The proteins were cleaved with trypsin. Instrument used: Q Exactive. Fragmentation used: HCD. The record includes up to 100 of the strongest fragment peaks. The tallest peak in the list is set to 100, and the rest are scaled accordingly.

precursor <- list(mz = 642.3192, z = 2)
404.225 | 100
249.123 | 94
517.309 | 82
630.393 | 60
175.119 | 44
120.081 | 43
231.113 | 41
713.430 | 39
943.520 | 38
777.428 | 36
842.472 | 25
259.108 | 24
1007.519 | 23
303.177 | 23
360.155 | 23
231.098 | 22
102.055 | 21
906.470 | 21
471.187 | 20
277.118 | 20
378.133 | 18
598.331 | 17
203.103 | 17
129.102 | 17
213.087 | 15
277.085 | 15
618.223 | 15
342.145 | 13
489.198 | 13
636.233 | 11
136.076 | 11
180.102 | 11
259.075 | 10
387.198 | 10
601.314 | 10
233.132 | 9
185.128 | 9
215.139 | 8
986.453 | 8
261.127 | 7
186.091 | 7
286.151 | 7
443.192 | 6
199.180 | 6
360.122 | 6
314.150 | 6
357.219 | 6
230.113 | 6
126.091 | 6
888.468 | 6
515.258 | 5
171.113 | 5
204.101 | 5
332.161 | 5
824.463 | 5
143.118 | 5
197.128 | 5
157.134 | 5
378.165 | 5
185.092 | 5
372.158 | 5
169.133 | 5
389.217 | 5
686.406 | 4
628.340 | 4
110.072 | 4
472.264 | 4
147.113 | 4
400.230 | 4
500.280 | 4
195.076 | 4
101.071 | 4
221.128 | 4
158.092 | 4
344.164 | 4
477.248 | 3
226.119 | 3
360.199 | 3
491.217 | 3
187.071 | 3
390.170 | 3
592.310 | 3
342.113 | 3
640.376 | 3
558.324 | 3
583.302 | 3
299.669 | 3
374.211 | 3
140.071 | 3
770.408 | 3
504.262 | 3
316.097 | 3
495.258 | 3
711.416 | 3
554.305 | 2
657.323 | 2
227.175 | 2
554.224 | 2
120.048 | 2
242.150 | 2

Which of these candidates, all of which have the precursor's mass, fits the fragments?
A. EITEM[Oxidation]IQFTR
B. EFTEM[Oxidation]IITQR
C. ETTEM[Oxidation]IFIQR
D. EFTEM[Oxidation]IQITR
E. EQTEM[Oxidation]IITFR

(B)

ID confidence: 99%
Ions assigned: 101.071 immonium Q | 102.055 a1 | 120.081 immonium F | 158.092 y1-17 | 175.119 y1 | 197.128 int. IT-18 | 199.180 int. II-28 | 203.103 int. TE-28 | 213.087 int. TE-18 | 215.139 int. IT | 227.175 int. II | 230.113 int. TQ | 231.098 int. TE | 233.132 int. M[Oxidation]I-28 | 249.123 a2 | 259.075 int. EM[Oxidation]-18 | 259.108 b2-18 | 261.127 int. M[Oxidation]I | 277.085 int. EM[Oxidation] | 277.118 b2 | 286.151 y2-17 | 303.177 y2 | 357.219 y6-64^2+ | 360.122 int. TEM[Oxidation]-18 | 360.155 b3-18 | 372.158 int. EM[Oxidation]I-18 | 374.211 int. M[Oxidation]II | 378.133 int. TEM[Oxidation] | 378.165 b3 | 387.198 y3-17 | 389.217 y6^2+ | 390.170 int. EM[Oxidation]I | 404.225 y3 | 472.264 y8-64^2+ | 489.198 b4-18 | 491.217 int. TEM[Oxidation]I | 495.258 y8-18^2+ | 500.280 y4-17 | 504.262 y8^2+ | 517.309 y4 | 630.393 y5 | 636.233 b5-18 | 713.430 y6-64 | 777.428 y6 | 842.472 y7-64 | 888.468 y7-18 | 906.470 y7 | 943.520 y8-64 | 1007.519 y8